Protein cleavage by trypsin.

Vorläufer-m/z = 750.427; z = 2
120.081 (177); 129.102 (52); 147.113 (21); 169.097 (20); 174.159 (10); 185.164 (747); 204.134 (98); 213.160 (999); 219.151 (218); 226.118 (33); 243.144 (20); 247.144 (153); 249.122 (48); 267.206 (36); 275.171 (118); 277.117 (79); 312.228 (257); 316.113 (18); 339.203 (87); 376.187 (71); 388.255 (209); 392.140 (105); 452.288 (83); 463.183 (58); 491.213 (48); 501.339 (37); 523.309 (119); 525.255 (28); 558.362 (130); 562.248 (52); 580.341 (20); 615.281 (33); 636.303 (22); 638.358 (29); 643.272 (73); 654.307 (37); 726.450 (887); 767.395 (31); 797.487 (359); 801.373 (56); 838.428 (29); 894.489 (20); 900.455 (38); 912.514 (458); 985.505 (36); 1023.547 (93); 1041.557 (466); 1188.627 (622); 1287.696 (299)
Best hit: VIVFEDAPAGILAGK
Confidence: 0.99
Alternatives: none
Modified residues: none; Elemental formula: C70H114N16O20; Intensity explained: 90%; Backbone bonds with an ion: 12 of 14
Peaks accounted for: F immonium at 120.08, y1-H2O at 129.10, y1 at 147.11, int AP at 169.10, a2 at 185.16, y2 at 204.13, b2 at 213.16, int VF-CO at 219.15, int PAG at 226.12, int VF at 247.14, int FE-CO at 249.12, y3 at 275.17, int FE at 277.12, b3 at 312.23, int EDA at 316.11, int PAGI at 339.20, int VFE at 376.19, y4 at 388.26, int PAGIL at 452.29, int FEDA at 463.18, int VFED at 491.21, y5 at 501.34, y6 at 558.36, y8 at 726.45, y9 at 797.49, y10 at 912.51, y11-H2O at 1023.55, y11 at 1041.56, y12 at 1188.63, y13 at 1287.70